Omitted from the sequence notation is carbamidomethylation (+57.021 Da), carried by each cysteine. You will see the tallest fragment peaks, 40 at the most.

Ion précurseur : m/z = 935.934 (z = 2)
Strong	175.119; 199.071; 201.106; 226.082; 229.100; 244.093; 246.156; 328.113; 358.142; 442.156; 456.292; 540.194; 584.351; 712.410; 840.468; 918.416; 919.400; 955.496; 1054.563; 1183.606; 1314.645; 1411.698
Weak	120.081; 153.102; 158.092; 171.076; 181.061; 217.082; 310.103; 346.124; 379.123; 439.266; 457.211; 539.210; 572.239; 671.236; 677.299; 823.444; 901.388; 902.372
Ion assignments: y1 (175.119) | y2 (246.156) | y4 (456.292) | y5 (584.351) | y6 (712.410) | y7 (840.468) | y8 (955.496) | y9 (1054.563) | y10 (1183.606) | y11 (1314.645) | y12 (1411.698) | b2 (217.082) | b3 (346.124) | y1-NH3 (158.092) | y4-NH3 (439.266) | y7-NH3 (823.444) | b2-H2O (199.071) | b3-H2O (328.113) | b4-H2O (442.156) | b5-H2O (539.210) | b5-NH3 (540.194) | b6-NH3 (671.236) | internal PM-CO (201.106) | internal EN-H2O (226.082) | internal PM (229.100) | internal EN (244.093) | internal PME (358.142) | internal PMEV (457.211) | internal PMEVD (572.239)
Suggested sequence: ESENPMEVDQQQPIAR
Reliability: confident
Elemental formula: C76H123N23O30S
Explained intensity: 83%
Backbone bonds with an ion: 13 of 15
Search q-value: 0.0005
Precursor neutral mass: 1869.853 Da
Order not shown by the fragments: E1-S2, P13-I14

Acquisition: The study's record names Spodoptera frugiperda and Trichoplusia ni. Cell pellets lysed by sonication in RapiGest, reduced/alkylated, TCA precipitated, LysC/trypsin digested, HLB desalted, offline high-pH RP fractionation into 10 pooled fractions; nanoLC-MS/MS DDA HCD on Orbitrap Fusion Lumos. Experimental condition: strain: Sf21; material: cells; extract: tryptic peptides, high pH reversed-phase prefractionated; method: MaxQuant Andromeda peak list, HCD FTMS. The digest was prepared with trypsin. Note that fragments of known charge are reported as if singly charged.